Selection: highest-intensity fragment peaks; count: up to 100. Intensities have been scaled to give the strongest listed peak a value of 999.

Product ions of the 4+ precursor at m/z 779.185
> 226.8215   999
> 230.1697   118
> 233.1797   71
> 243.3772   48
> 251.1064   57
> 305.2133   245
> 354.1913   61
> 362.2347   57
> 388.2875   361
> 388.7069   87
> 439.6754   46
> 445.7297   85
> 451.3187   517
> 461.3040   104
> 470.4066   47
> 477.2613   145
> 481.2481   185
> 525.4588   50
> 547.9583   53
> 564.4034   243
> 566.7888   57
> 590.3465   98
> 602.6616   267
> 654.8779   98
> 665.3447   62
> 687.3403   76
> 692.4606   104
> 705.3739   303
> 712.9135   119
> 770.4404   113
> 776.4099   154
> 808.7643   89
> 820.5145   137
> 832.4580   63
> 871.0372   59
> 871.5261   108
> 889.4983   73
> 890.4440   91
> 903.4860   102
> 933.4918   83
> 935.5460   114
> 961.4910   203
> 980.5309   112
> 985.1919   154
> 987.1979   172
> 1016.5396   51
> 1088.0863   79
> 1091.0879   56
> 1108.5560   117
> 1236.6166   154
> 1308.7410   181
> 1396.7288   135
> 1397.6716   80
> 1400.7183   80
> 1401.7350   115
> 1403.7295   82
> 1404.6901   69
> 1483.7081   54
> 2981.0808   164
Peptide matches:
1. [+304.2071]-GDIDANAFQHK[+304.2071]PYLDQQLK[+304.2071] | 0.65
2. [+304.2071]-GDIDANAFQHK[+304.2071]PYLDQQIK[+304.2071] | 0.35
Neutral mass: 3112.711 Da
Interpreted peaks for the leading candidate: y1 at 451.32, y2 at 564.40, y3 at 692.46, y4 at 820.51, y5 at 935.55, y8 at 1308.74, y8++ at 654.88, b1 at 362.23, b2 at 477.26, b3 at 590.35, b4 at 705.37, b5 at 776.41, b6 at 890.44, b7 at 961.49, b8 at 1108.56, b9 at 1236.62, b10++ at 687.34, b11++ at 903.49, b11+++ at 602.66, a7 at 933.49, tag ion at 305.21

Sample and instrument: Digest: trypsin. Instrument: Orbitrap Fusion Lumos.